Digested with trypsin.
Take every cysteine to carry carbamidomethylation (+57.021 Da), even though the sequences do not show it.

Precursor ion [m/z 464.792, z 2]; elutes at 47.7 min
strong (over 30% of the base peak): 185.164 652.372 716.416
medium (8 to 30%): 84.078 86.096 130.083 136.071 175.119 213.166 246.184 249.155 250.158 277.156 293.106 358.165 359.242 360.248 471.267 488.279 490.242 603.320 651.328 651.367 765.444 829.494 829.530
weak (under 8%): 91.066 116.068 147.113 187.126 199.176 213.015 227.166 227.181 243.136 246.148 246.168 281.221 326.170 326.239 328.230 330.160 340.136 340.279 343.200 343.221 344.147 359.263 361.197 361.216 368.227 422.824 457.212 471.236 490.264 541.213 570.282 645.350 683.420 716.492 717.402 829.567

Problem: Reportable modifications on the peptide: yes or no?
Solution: No reportable modification.

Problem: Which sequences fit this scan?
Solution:
- VLLLEDVK	98%

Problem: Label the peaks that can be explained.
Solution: 86.096 is imm. L/I, 130.083 is y1-NH3+, 147.113 is y1+, 185.164 is a2+, 246.184 is y2+, 326.239 is b3+, 343.200 is y3-H2O+, 490.242 is y4+, 603.320 is y5+, 716.416 is y6+, 829.494 is y7+

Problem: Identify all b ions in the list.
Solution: b3.

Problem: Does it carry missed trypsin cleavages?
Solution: No, none.

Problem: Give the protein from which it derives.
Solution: Large ribosomal subunit protein bL9 (rplI, P56035, Helicobacter pylori), residues 3 to 10.

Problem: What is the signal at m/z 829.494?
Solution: The ion y7+ accounts for m/z 829.494: the last 7 residues (LLLEDVK), charge 1+.